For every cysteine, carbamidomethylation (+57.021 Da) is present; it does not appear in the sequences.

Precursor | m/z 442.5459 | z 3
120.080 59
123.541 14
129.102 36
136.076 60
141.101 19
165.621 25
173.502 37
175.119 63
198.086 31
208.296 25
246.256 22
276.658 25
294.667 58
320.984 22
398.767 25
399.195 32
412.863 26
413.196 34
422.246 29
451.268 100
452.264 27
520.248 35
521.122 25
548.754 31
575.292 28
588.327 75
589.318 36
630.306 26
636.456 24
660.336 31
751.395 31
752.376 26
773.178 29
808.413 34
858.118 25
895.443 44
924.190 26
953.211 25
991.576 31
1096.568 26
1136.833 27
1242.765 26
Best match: AGTGGSSGYHYLR
Certainty: firm, 99%
Calculated monoisotopic mass: 1324.6160 Da; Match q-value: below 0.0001; Residues whose order the peaks leave open: A1-G4, G5-S6, Y11-L12
Peaks accounted for:
y(3) 451.268
y(4) 588.327
y(1) 175.119
immonium Y 136.076
y(4)^2+ 294.667
y(7) 895.443
y(9)^2+ 520.248
y(6) 808.413
y(5) 751.395

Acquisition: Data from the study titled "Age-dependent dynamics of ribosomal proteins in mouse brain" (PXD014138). Sample source (organism): Mus musculus. Sample details: strain: CD-1 IGS. Peptides were generated by digestion with trypsin. Acquisition instrument: Orbitrap Fusion.